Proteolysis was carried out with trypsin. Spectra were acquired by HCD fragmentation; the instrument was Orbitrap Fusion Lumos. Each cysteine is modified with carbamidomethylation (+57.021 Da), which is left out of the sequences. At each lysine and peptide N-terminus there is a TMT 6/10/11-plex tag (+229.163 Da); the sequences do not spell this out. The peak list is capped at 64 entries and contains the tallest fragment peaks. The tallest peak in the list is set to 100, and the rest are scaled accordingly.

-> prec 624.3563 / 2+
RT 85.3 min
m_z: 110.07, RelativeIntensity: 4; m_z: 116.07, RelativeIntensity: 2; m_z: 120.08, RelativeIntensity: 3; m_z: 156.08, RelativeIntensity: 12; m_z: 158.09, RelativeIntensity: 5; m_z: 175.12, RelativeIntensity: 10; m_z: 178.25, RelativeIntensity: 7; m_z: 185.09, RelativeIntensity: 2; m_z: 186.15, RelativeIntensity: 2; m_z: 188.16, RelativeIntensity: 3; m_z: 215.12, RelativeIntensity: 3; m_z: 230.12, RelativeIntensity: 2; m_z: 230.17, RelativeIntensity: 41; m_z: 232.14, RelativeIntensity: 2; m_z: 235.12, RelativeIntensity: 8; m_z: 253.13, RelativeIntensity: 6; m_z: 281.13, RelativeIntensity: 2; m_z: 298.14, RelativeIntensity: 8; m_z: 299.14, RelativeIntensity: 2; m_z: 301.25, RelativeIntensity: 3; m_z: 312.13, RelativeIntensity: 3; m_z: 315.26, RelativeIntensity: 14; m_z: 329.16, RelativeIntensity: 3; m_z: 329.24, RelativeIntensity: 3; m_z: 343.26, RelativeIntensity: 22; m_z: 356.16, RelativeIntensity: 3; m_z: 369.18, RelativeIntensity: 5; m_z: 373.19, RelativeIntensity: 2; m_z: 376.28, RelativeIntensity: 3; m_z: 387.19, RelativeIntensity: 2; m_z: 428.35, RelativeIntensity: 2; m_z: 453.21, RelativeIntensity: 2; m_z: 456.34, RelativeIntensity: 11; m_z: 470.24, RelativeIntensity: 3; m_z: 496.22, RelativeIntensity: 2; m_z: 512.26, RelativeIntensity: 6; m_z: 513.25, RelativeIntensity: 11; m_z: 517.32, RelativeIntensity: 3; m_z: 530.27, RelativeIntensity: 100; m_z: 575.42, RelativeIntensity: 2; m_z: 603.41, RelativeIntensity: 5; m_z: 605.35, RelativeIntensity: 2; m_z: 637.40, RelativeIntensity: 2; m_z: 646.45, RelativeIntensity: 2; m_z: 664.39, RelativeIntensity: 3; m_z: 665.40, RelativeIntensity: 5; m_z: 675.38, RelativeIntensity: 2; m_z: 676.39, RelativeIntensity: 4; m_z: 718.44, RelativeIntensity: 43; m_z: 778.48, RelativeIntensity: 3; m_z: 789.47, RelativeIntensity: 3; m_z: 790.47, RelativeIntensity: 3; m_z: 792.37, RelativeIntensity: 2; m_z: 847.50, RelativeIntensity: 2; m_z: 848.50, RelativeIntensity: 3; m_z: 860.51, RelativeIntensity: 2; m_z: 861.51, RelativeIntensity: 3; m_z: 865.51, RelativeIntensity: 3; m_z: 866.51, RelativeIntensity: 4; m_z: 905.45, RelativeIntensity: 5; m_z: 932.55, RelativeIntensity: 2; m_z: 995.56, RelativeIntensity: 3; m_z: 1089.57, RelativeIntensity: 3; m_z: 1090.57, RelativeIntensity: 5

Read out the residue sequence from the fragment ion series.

The precursor has m/z 624.3563 and charge 2+, which gives a neutral mass of 1246.698 Da.

The y series goes from the C-terminus, and its starting value is water plus a proton (19.018):
y1 175.12: +156.10 = R
y2 232.14: +57.02 = G
y(n) 530.27: +298.13 = a gap (residues unknown)
y(n) 792.37: +262.10 = a gap that may be D + F, or M + M (this step gives no order)
y(n) 905.45: +113.08 = L/I
Beyond the last y ion, up to the whole peptide (MH+): 342.26 = L/I with the terminal +229.16

The b series goes from the N-terminus, and its starting value is a proton (1.007):
b1 343.26: +342.25 = L/I with the terminal +229.16
b2 456.34: +113.08 = L/I
b3 603.41: +147.07 = F
b4 718.44: +115.03 = D

Putting the steps together: LLFD(298.13 Da)GR. This is not a full sequence. Each L may be isoleucine.

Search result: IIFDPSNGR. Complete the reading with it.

The gap of 298.13 is PSN, calculated 298.128.
Total: 1246.687 Da calculated, 1246.698 Da from the precursor.

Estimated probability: 99%
Peak annotations: 175.12 is y1 | 232.14 is y2 | 530.27 is y5 | 792.37 is y7 | 905.45 is y8 | 343.26 is b1 | 456.34 is b2 | 603.41 is b3 | 718.44 is b4 | 158.09 is y1-NH3 | 215.12 is y2-NH3 | 329.16 is y3-NH3 | 512.26 is y5-H2O | 513.25 is y5-NH3 | 315.26 is a1 | 428.35 is a2 | 575.42 is a3 | 185.09 is int(PS) | 281.13 is int(PSN-H2O) | 299.14 is int(PSN) | 356.16 is int(PSNG) | 120.08 is imm(F) | 230.17 is intact tag